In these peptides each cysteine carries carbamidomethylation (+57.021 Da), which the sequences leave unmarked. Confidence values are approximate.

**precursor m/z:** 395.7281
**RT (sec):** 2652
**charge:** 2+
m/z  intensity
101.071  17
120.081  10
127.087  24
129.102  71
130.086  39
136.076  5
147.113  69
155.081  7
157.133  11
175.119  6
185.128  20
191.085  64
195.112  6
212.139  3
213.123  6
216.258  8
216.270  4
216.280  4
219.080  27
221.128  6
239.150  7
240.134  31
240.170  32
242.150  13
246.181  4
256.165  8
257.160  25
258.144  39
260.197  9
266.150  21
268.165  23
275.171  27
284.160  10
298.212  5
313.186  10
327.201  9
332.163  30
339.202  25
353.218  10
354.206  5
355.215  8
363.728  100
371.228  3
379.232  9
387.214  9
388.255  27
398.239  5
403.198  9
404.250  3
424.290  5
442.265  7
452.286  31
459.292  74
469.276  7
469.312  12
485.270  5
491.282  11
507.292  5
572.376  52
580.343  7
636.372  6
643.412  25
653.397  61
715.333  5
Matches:
#1 M(ox)AIALQK (99%)
Modified residues: oxidation on M1 | Formula: C34H63N9O10S | Calculated mass: 789.4419 Da | Share of listed intensity explained: 71% | Cleavages seen: 6 of 6 | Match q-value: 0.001 | Measured neutral mass: 789.442 Da | Order not shown by the fragments: none
Assigned peaks: 363.728 -> prec-CH4SO++; 459.292 -> y4; 129.102 -> y1-H2O; 147.113 -> y1; 191.085 -> a2; 572.376 -> y5; 130.086 -> y1-NH3; 258.144 -> y2-NH3; 452.286 -> b5-CH4SO; 332.163 -> b3; 275.171 -> y2; 388.255 -> y3; 219.080 -> b2; 257.160 -> y2-H2O; 339.202 -> b4-CH4SO; 643.412 -> y6; 268.165 -> b3-CH4SO; 185.128 -> internal AI; 101.071 -> imm(Q); 242.150 -> internal LQ; 157.133 -> internal AI-CO; 313.186 -> internal ALQ; 403.198 -> b4; 387.214 -> prec-NH3++; 256.165 -> internal AIA; 580.343 -> b6-CH4SO; 155.081 -> b2-CH4SO; 442.265 -> y4-NH3; 298.212 -> internal IAL; 371.228 -> y3-NH3

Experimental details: This sample is of Nautilia sp. PV-1 origin. The sample: strain: PV-1; material: cells; genome: NZ_CP026530. The protein sample was treated with trypsin for digestion. Instrument used: Q Exactive HF.